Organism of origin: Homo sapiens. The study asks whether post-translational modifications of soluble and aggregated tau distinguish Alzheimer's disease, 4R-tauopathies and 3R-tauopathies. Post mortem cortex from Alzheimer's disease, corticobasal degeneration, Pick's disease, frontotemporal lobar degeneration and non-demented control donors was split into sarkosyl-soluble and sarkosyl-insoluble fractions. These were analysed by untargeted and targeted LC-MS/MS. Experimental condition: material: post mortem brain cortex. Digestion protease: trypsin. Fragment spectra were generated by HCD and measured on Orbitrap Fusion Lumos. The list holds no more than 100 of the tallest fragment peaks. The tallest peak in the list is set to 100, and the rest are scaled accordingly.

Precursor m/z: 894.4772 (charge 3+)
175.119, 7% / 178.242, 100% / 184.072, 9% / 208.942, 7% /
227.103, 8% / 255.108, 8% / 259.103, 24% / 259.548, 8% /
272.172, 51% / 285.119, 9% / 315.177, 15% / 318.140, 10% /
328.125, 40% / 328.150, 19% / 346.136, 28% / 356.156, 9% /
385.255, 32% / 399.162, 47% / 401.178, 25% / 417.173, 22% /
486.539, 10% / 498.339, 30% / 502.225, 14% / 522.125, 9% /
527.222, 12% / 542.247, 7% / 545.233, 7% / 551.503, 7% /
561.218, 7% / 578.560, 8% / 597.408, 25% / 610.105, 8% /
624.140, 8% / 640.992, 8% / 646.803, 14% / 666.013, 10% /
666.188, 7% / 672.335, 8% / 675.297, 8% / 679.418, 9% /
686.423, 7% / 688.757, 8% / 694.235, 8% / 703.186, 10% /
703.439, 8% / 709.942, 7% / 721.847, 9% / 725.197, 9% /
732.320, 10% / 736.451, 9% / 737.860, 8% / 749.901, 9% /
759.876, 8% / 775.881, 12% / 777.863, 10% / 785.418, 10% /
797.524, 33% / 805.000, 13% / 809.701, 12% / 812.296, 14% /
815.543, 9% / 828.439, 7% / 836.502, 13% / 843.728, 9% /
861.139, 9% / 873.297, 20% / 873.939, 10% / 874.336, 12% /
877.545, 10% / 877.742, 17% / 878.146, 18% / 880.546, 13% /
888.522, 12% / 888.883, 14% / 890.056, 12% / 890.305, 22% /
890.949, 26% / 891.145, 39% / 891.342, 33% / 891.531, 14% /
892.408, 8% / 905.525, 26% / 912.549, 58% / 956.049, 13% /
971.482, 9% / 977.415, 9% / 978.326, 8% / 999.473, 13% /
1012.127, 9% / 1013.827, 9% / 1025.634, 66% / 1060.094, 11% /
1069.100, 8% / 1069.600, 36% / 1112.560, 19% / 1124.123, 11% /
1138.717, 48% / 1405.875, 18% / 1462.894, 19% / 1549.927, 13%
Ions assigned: 175.119 [y1 +R], 272.172 [y2 +P], 385.255 [y3 +L], 498.339 [y4 +L], 597.408 [y5 +V], 797.524 [y7 +SL], 912.549 [y8 +D], 1025.634 [y9 +I], 1138.717 [y10 +L], 1405.875 [y13 +PGL], 703.439 [y13^2], 1462.894 [y14 +G], 1549.927 [y15 +S], 905.525 [y17^2 +PY], 956.049 [y18^2 +T], 1069.100 [y20^2 +PE], 259.103 [b3 +[Carbamyl]-TGG], 346.136 [b4 +S], 417.173 [b5 +A], 545.233 [b6 +Q], 1060.094 [y20-18^2], 1124.123 [y21-18^2], 184.072 [b2-18], 328.125 [b4-18], 399.162 [b5-18], 527.222 [b6-18], 318.140 [a4], 227.103 [internal-PE], 328.150 [internal-PET], 502.225 [internal-PYSGP], 675.297 [internal-PETPYS]
Best candidate: [Carbamyl]-TGGSAQPETPYSGPGLLIDSLVLLPR (strong)
Elemental formula: C119H193N31O39 | Precursor mass error: +1.0 ppm | Explained intensity: 44% | Backbone bonds with an ion: 18 of 25 | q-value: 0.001 | Protein match: Laminin subunit beta-2 (LAMB2, P55268) | Precursor neutral mass: 2680.410 Da